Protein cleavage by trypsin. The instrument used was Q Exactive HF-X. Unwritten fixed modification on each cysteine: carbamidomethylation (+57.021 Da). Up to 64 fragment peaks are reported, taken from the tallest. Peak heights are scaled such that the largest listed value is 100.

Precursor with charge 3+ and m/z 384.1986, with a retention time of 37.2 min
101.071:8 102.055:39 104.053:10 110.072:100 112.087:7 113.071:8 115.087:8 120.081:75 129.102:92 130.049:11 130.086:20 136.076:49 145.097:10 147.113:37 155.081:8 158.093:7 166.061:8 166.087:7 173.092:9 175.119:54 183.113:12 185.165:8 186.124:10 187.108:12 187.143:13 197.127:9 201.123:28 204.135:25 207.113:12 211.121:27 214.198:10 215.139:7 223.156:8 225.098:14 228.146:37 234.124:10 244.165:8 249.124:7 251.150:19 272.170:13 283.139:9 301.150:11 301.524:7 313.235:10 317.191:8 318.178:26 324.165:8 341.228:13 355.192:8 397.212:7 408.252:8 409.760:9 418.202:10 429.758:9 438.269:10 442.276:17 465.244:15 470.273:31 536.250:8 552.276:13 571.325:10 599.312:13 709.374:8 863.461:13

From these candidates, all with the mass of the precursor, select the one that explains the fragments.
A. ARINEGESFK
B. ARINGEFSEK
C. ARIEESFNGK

Choose C, ARIEESFNGK.

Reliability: confident
Interpreted peaks:
102.06 → imm(E)
112.09 → imm(R-NH3)
120.08 → imm(F)
129.10 → y1-H2O
130.09 → y1-NH3
147.11 → y1
186.12 → y2-H2O
187.11 → y2-NH3
204.14 → y2
211.12 → b2-NH3
228.15 → b2
301.15 → y3-NH3
313.24 → a3
318.18 → y3
341.23 → b3
442.28 → a4
465.24 → y4
470.27 → b4
552.28 → y5
599.31 → b5